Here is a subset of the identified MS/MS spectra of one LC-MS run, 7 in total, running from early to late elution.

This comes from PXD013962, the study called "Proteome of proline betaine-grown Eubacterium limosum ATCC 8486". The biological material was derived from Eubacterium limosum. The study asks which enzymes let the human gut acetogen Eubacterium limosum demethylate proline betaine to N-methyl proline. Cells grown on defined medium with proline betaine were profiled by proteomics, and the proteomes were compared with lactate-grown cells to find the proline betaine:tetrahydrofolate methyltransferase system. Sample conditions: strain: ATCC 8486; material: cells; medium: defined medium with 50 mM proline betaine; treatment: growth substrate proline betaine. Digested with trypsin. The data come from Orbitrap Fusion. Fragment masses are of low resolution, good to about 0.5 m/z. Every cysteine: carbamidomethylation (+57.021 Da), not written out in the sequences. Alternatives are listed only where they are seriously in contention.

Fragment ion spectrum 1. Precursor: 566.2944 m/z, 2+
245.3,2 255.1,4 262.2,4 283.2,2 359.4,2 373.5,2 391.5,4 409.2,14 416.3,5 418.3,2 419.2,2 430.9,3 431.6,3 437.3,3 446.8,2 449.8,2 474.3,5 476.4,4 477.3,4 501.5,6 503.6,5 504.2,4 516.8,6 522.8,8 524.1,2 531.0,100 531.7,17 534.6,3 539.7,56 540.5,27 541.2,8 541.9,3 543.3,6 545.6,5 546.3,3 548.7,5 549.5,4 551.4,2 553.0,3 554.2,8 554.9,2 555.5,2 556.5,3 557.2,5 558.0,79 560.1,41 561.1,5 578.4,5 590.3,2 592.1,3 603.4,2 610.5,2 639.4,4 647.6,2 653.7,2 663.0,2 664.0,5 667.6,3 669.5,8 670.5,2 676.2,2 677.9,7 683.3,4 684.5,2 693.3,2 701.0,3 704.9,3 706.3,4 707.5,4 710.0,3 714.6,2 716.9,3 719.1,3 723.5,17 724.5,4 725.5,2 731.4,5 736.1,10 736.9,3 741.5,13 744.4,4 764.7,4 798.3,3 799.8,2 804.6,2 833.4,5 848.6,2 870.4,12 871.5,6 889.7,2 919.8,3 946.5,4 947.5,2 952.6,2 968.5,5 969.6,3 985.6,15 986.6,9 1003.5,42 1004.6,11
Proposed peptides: {"KGNYFIFDK": "99%"}
Interpreted peaks: y2 (262.2) | b3-NH3 (283.2) | y3 (409.2) | b5 (610.5) | y5 (669.5) | y5 isotope (670.5) | b6 (723.5) | b6 isotope (724.5) | b7 (870.4) | b7 isotope (871.5) | y7 (946.5) | y7 isotope (947.5) | b8-NH3 (968.5) | b8-NH3 isotope (969.6) | b8 (985.6) | b8 isotope (986.6) | y8 (1003.5) | y8 isotope (1004.6)

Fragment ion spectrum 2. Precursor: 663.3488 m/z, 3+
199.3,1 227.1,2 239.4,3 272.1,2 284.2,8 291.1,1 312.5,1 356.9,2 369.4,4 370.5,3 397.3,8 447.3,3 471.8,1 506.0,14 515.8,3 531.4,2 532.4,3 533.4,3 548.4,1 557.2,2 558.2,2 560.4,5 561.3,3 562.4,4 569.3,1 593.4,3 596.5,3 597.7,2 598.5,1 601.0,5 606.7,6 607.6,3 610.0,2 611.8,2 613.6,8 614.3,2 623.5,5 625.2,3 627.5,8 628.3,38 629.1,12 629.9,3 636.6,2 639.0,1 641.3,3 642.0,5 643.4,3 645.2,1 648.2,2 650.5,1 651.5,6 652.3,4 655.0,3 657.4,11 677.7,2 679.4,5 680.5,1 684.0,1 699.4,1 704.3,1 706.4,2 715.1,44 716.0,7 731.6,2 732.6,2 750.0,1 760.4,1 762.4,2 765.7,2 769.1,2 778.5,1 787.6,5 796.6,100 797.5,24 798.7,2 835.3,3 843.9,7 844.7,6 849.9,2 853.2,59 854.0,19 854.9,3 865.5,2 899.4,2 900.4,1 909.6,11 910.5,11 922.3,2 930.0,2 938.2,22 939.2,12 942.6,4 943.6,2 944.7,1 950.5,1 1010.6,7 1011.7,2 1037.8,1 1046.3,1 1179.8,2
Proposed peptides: {"IGILYTTSEPNSVSHLEK": "99%"}
Interpreted peaks: b3 (284.2) | b4 (397.3) | y9^2+ (506.0) | b5 (560.4) | y5 or y11^2+ (613.6) | b6-H2O (643.4) | prec-H2O^3+ (657.4) | y13^2+ (715.1) | b7 (762.4) | y14^2+ (796.6) | y15^2+ (853.2) | y16^2+ (909.6) | y17^2+ (938.2) | y9 (1010.6) | y9 isotope (1011.7)

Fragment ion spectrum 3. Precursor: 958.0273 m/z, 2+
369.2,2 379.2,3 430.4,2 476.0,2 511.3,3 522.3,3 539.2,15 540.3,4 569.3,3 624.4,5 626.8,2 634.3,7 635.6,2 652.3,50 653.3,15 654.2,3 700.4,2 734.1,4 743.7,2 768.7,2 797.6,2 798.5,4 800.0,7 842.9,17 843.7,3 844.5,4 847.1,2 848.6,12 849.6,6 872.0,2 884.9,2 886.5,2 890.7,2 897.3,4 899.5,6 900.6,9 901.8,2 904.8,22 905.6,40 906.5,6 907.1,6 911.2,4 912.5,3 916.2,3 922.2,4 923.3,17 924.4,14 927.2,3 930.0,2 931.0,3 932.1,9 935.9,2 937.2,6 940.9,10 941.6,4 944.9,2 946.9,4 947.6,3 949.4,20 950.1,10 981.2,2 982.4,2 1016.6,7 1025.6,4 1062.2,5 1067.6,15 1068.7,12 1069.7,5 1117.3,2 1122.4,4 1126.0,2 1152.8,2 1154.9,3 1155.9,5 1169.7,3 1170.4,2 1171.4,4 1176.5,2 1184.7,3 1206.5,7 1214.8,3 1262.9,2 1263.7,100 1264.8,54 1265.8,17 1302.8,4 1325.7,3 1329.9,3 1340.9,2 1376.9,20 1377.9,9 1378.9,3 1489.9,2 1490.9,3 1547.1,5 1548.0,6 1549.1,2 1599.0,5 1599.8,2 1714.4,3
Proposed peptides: {"CAHGLLPVPAPATAEIIGK": "99%"}
Interpreted peaks: b3 (369.2) | y4 (430.4) | a5 (511.3) | b5 (539.2) | b5 isotope (540.3) | a6 (624.4) | b6-H2O (634.3) | b6 (652.3) | b6 isotope (653.3) | y17^2+ (842.9) | b8 (848.6) | b8 isotope (849.6) | y9 (899.5) | b10 (1016.6) | y11 (1067.6) | y11 isotope (1068.7) | b12 (1184.7) | y13 (1263.7) | y13 isotope (1264.8) | y14 (1376.9) | y14 isotope (1377.9) | y15 (1489.9)

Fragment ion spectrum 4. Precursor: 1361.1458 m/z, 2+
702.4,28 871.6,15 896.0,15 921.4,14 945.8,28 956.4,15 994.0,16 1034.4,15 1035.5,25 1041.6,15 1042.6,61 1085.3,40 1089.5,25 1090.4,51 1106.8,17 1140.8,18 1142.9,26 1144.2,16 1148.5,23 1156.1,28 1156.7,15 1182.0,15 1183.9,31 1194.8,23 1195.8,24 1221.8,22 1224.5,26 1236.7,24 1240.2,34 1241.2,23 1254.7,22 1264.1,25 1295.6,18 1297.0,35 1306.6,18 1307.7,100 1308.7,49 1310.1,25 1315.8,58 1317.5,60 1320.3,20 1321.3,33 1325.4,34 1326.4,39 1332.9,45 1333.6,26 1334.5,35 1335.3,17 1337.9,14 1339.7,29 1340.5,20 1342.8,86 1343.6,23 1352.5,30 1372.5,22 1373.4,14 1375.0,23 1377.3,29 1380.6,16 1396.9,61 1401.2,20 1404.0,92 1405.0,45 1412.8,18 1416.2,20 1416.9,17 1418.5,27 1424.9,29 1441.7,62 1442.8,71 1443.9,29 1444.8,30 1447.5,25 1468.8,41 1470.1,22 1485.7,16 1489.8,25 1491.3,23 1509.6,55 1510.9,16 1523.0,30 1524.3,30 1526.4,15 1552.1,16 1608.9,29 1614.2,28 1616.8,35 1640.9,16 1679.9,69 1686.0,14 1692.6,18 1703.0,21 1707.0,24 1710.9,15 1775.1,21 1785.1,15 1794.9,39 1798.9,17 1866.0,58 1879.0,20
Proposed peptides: {"EIKGELGEADAVLCMACGDGVQTVAK": "90%"}
Interpreted peaks: y7 (702.4) | y10 (1034.4) | b10 (1042.6) | b12-H2O (1194.8) | b12-NH3 (1195.8) | y12 (1236.7) | y24^2+ (1240.2) | y25^2+ (1297.0) | prec-H2O^2+ (1352.5) | y13 (1396.9) | b14 (1485.7) | y14 (1509.6) | y15 (1608.9) | b15 (1616.8) | y16 (1679.9) | y17 (1794.9) | y18 (1866.0)

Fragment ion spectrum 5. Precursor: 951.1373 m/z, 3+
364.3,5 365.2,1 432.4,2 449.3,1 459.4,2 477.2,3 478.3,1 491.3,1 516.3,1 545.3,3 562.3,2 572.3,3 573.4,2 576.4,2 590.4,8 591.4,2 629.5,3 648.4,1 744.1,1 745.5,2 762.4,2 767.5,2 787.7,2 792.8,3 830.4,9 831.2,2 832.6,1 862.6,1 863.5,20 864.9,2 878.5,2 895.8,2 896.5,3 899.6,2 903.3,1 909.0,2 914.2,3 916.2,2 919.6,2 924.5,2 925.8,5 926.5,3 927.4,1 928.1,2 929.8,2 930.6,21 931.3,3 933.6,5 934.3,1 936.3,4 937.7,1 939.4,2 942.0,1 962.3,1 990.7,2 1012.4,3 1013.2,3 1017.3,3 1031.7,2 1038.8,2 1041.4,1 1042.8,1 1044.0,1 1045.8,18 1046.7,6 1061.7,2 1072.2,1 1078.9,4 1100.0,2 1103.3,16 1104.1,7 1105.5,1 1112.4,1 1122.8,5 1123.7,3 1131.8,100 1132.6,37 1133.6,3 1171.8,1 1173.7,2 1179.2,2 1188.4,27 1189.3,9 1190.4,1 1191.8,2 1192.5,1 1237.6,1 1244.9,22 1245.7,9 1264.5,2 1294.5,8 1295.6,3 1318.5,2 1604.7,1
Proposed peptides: {"TYVLLGDGELQEGLVWEAAMSAAHYK": "99%"}
Interpreted peaks: b3 (364.3) | b3 isotope (365.2) | b4-H2O (459.4) | b4 (477.2) | b5 (590.4) | b5 isotope (591.4) | b7 (762.4) | y23^3+ (830.4) | y24^3+ (863.5) | b9-H2O (930.6) | y18^2+ (1017.3) | y19^2+ (1045.8) | y20^2+ (1103.3) | y21^2+ (1131.8) | y22-H2O^2+ (1179.2) | y22^2+ (1188.4) | y23^2+ (1244.9) | y24^2+ (1294.5)

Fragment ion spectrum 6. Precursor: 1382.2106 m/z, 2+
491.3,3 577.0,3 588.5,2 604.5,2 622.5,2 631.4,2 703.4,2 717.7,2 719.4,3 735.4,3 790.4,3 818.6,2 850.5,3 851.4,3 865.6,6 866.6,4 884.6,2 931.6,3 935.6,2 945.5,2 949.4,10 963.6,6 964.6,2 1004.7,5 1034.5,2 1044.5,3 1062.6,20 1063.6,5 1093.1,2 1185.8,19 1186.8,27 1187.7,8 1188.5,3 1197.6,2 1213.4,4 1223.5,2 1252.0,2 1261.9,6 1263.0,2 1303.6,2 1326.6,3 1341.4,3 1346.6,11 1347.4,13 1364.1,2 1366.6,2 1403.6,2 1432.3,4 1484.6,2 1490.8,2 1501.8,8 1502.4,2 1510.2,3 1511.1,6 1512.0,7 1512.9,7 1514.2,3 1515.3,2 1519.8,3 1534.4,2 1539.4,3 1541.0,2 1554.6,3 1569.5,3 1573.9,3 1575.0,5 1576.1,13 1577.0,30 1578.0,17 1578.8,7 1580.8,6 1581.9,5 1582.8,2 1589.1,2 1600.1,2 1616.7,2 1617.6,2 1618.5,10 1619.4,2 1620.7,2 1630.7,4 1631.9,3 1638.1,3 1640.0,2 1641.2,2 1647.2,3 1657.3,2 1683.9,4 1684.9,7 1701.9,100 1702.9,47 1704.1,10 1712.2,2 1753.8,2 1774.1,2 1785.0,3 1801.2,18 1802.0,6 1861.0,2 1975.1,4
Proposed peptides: {"IMDYVIDIVPNNDGSLTLSDLLGGTK": "99%"}
Interpreted peaks: y6 (588.5) | y7 (703.4) | b6 (735.4) | y8 (790.4) | b7 (850.5) | a8 (935.6) | b8-H2O (945.5) | b8 (963.6) | b8 isotope (964.6) | y10 (1004.7) | b9-H2O (1044.5) | b9 (1062.6) | b9 isotope (1063.6) | y12-H2O (1186.8) | y12-H2O isotope (1187.7) | y13 (1261.9) | y13 isotope (1263.0) | y17-H2O (1683.9) | y17-NH3 (1684.9) | y17 (1701.9) | y17 isotope (1702.9) | y18 (1801.2) | y18 isotope (1802.0) | b17 (1861.0)

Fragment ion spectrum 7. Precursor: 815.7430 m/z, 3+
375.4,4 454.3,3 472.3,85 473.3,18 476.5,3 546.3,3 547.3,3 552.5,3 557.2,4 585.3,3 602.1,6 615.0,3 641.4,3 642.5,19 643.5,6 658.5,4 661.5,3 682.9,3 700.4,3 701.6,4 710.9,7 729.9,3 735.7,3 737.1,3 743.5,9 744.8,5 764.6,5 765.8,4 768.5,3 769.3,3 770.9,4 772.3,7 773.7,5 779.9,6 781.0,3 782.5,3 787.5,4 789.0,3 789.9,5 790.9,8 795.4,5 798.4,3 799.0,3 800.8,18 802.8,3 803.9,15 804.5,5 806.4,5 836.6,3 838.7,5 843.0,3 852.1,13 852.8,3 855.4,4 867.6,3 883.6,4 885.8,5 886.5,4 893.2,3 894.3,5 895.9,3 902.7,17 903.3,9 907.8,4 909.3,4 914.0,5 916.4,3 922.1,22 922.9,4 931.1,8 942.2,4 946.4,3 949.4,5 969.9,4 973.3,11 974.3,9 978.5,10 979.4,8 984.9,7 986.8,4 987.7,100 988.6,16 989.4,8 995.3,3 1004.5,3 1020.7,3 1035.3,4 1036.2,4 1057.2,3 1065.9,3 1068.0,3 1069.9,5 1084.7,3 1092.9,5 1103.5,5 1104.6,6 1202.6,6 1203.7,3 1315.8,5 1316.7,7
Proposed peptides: {"ESVTEDEIAEVISNWTGIPLSR": "99%"}
Interpreted peaks: y3 (375.4) | y4 (472.3) | y4 isotope (473.3) | b5 (546.3) | y5 (585.3) | y6 (642.5) | y6 isotope (643.5) | y7 (743.5) | b15^2+ (852.1) | b16^2+ (902.7) | b8 (903.3) | b17-H2O^2+ (922.1) | b17^2+ (931.1) | b18-H2O^2+ (978.5) | b18^2+ (987.7) | b10 (1103.5) | b11 (1202.6) | b11 isotope (1203.7)